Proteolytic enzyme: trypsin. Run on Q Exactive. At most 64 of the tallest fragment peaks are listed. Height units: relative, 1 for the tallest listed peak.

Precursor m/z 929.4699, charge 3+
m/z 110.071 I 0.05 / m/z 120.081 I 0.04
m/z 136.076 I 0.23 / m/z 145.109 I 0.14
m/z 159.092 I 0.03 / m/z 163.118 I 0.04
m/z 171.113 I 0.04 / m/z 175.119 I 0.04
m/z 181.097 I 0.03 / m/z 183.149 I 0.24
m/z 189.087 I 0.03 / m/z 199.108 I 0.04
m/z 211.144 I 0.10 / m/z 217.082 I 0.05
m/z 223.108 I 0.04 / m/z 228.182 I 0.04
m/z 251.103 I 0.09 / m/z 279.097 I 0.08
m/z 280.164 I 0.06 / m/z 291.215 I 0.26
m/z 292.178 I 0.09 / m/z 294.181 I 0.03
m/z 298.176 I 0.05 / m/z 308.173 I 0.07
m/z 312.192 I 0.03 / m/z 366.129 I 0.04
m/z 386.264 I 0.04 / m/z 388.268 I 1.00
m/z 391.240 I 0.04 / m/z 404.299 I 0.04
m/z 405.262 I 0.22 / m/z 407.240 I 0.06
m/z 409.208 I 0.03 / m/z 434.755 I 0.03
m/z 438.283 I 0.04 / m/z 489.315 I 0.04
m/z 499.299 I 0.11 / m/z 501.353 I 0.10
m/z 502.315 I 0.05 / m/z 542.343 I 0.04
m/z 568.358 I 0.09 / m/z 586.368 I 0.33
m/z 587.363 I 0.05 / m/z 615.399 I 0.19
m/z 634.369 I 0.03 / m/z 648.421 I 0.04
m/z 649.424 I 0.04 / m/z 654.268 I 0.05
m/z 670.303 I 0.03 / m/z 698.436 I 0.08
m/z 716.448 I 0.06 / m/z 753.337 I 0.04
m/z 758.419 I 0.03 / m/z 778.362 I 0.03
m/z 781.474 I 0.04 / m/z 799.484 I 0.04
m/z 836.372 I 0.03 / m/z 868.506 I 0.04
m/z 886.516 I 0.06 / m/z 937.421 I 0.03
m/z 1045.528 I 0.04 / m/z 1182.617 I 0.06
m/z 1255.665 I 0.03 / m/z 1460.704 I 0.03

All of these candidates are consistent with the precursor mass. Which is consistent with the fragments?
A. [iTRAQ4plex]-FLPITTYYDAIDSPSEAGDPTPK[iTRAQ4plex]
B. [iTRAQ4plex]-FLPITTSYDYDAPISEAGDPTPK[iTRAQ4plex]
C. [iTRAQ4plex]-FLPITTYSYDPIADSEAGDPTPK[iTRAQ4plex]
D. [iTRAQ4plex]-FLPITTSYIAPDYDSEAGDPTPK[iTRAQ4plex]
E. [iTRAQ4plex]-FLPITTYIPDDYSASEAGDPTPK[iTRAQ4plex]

B fits best.

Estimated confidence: 0.99
Assignments: 120.081 = imm(F); 136.076 = imm(Y); 145.109 = whole tag; 171.113 = internal PT-CO; 181.097 = internal PT-H2O; 183.149 = internal LP-CO; 189.087 = internal TS; 199.108 = internal PT; 211.144 = internal LP; 217.082 = internal SE; 223.108 = internal SY-CO; 251.103 = internal SY; 279.097 = internal YD; 280.164 = internal PIS-H2O; 291.215 = y1; 292.178 = b1; 294.181 = internal PIT-H2O; 298.176 = internal PIS; 312.192 = internal PIT; 366.129 = internal SYD; 388.268 = y2; 405.262 = b2; 489.315 = y3; 502.315 = b3; 568.358 = y4-H2O; 586.368 = y4; 615.399 = b4; 698.436 = b5-H2O; 716.448 = b5; 758.419 = y6; 799.484 = b6-H2O; 886.516 = b7-H2O; 1045.528 = y9; 1182.617 = b9; 1255.665 = y11; 1460.704 = b11